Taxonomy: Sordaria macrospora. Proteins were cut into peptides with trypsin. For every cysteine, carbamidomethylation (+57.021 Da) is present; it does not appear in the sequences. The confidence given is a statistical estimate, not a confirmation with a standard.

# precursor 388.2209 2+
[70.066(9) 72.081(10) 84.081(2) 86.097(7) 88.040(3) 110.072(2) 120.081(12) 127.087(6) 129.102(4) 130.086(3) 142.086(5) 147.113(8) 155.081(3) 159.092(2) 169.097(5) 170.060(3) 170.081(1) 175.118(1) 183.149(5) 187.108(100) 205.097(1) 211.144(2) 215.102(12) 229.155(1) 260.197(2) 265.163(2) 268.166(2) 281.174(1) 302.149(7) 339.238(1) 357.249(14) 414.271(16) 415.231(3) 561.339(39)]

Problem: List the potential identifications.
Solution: DVFGPLK, firm, 99%

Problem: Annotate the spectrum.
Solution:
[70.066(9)[P immonium] 72.081(10)[V immonium] 84.081(2)[K-NH3 immonium] 86.097(7)[L/I immonium] 88.040(3)[a1] 110.072(2)[unknown] 120.081(12)[F immonium] 127.087(6)[int(GP-CO)] 129.102(4)[y1-H2O] 130.086(3)[y1-NH3] 142.086(5)[unknown] 147.113(8)[y1] 155.081(3)[int(GP)] 159.092(2)[unknown] 169.097(5)[unknown] 170.060(3)[unknown] 170.081(1)[unknown] 175.118(1)[unknown] 183.149(5)[int(PL-CO)] 187.108(100)[a2] 205.097(1)[int(FG)] 211.144(2)[int(PL)] 215.102(12)[b2] 229.155(1)[unknown] 260.197(2)[y2] 265.163(2)[unknown] 268.166(2)[int(GPL)] 281.174(1)[y5^2+] 302.149(7)[int(FGP)] 339.238(1)[y3-H2O] 357.249(14)[y3] 414.271(16)[y4] 415.231(3)[int(FGPL)] 561.339(39)[y5]]

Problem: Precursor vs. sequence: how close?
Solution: The mass error is -0.4 ppm, as the calculated m/z is 388.2211.

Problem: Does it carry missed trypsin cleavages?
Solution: Zero missed sites.

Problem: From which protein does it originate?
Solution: Scavenger mRNA decapping enzyme (SMACR_07057, A0A8S8ZF18), residues 311 to 317.